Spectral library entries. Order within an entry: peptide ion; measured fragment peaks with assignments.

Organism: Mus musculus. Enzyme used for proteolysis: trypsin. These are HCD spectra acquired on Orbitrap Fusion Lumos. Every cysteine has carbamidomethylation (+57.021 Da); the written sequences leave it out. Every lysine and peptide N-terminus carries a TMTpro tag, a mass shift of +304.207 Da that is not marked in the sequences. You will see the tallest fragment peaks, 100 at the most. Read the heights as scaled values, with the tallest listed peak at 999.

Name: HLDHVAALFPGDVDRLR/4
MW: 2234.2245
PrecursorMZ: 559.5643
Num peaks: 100
110.071 456 H immonium
120.081 142 F immonium
136.076 42
171.113 36 internal VA
175.119 144 y1
178.262 61
185.129 28 internal AL
207.643 44
209.140 92 internal HV-CO
211.144 46
221.640 35 b1 2+
222.656 124 y3 2+
225.098 98 internal DH-CO
230.170 31
233.165 27
236.067 43
237.135 54 internal HV
242.150 77 internal VAA
253.093 69 internal DH
256.166 176 internal AAL
270.109 53 internal PGD
288.203 55 y2
305.215 48 whole tag
329.703 281 y5 2+
335.696 233 b3 2+
355.234 28 internal VAAL
366.177 44 internal LDH
375.240 35
381.223 88
382.231 25
387.217 25 y6 2+
389.727 32
390.228 618
395.220 102 b4-H2O 2+
403.234 29 internal AALF
403.725 30
404.225 795 b4 2+
414.278 75 a1
419.717 59
427.277 34 y3-NH3
428.722 39
430.757 83
439.762 177
442.274 265 b1
444.304 150 y3
444.754 25 b5-H2O 2+
451.320 165
453.760 183 b5 2+
455.741 100 y8-NH3 2+
464.254 394 y8 2+
480.272 33 b6-H2O 2+
484.205 59 internal PGDVD
489.279 186 b6 2+
522.623 54 y14 3+
524.797 245 b7 2+
527.362 36 a2
529.279 38 y9-NH3 2+
537.789 199 y9 2+
542.303 35 y4-NH3
555.062 38 precursor-H2O 4+
555.312 28 precursor-NH3 4+
555.358 150 b2
564.404 37
572.385 49
581.338 43 b8 2+
592.327 87
594.331 123 y10 2+
621.426 84
629.849 248 y11 2+
640.390 40 y5-H2O
641.375 37 y5-NH3
658.401 80 y5
665.368 999 y12 2+
669.382 40
670.385 611 b3
693.707 31
708.459 90
714.902 281 y13 2+
755.389 69
770.417 25
771.403 42
783.432 96 y14 2+
789.425 29 b12 2+
807.446 65 b4
812.422 26
813.422 70 y7-NH3
830.448 32 y7
838.427 95
840.947 28 y15 2+
841.447 52 y15 2+ iso1
856.438 104
867.469 59
885.475 31
897.485 47 y16 2+
909.490 118 y8-H2O
910.477 266 y8-NH3
927.501 190 y8
1056.559 26 y9-H2O
1057.545 57 y9-NH3
1074.569 39 y9
Match confidence: firm, 99%

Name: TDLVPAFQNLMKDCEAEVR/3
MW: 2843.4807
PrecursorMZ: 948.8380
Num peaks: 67
100.613 23
101.071 32 Q immonium
104.107 32
110.071 39
110.564 28
112.463 26
120.081 140 F immonium
136.076 32
141.102 39 internal PA-CO
155.080 37
158.092 38 y1-NH3
158.964 45
169.097 94 internal PA
173.150 52
175.119 251 y1
178.259 681
210.638 36
210.749 38
211.258 35
224.450 40
227.663 39
230.170 194
232.177 77
248.193 44
257.162 49 y2-NH3
274.188 323 y2
278.635 47
278.913 40
288.204 54
305.215 109 whole tag
316.166 50 internal PAF
326.465 40
385.656 47
388.288 72
398.299 40
406.260 94 b1
415.007 48
451.322 49
456.419 39
474.268 156 y4
503.350 62
521.289 579 b2
569.771 42
570.301 78
590.383 85
606.380 60 a3
634.374 654 b3
705.448 166 a4
733.443 999 b4
763.340 448 y6
878.371 145 y7
899.455 56
901.532 104 b6
943.165 70 precursor-NH3 3+
1056.534 158 y15 2+
1057.027 327 y15 2+ iso1
1310.676 64 y8
1343.689 83
1344.696 229
1346.179 73
1349.728 58
1413.140 52
1442.714 79
1653.424 50
1955.950 56
1956.905 67
1988.738 50
Match confidence: firm, 99%

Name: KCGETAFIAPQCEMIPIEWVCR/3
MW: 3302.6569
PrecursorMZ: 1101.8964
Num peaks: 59
104.192 60
105.564 72
112.701 63
121.960 81
138.055 311
142.363 83
151.426 80
155.347 91
161.819 89
168.003 84
168.066 105
175.119 114 y1
178.255 705
178.265 869
178.287 92
204.086 273
210.327 106
226.118 244
228.831 103
230.170 149
230.398 94
239.354 100
249.498 94
274.092 141
305.213 128 whole tag
361.135 98
386.150 147 internal PQC
395.198 106
451.320 267
515.195 226 internal PQCE
517.804 125
542.311 214 b4 2+
550.386 133
579.336 116
592.832 451 b5 2+
601.468 123
614.353 255
619.342 128 b6-H2O 2+
620.298 195 y4
628.352 830 b6 2+
647.233 126
687.889 260
688.390 294
701.886 972 b7 2+
722.381 126
744.931 127
749.340 149 y5
758.427 375 b8 2+
769.867 112
794.446 182
959.478 999 y7
1072.551 137 y8
1402.762 197 b7
1493.664 185
1515.829 143
1516.828 163
1717.775 172 y13
1718.789 228 y13 iso1
1790.842 149
Match confidence: firm, 99%

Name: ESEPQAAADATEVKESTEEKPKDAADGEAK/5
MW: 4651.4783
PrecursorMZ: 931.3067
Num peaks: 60
108.338 35
108.770 28
115.087 92
118.156 32
122.959 37
171.536 42
178.247 44
178.261 832
178.943 43
205.556 45
209.984 43
210.025 97
226.119 250 internal PQ
230.170 363
232.177 88
286.155 139
305.215 172 whole tag
323.226 65
333.677 60
348.257 102
385.225 213
388.290 99
396.815 55
434.258 134 b1
438.226 146
451.321 168 y1
456.194 49
473.745 237
509.264 125
521.291 120 b2
522.359 127 y2
544.781 63
547.239 123
549.325 53
622.340 122 a3
632.321 65 b3-H2O
649.333 53
650.333 999 b3
681.409 59 y11 3+
708.421 243 y4
747.386 72 b4
785.128 59
805.457 137 y10 2+
823.447 67 y5
875.443 137 b5
890.942 56
940.765 65
946.484 76 b6
965.528 118 y7
1018.540 98 b14 2+
1080.545 70 y8
1124.097 103
1125.097 172
1125.354 206
1150.645 76 y13 2+
1188.974 59 y22 3+
1200.104 88
1203.578 84 b9
1212.657 61 y23 3+
1997.903 55
Match confidence: firm, 99%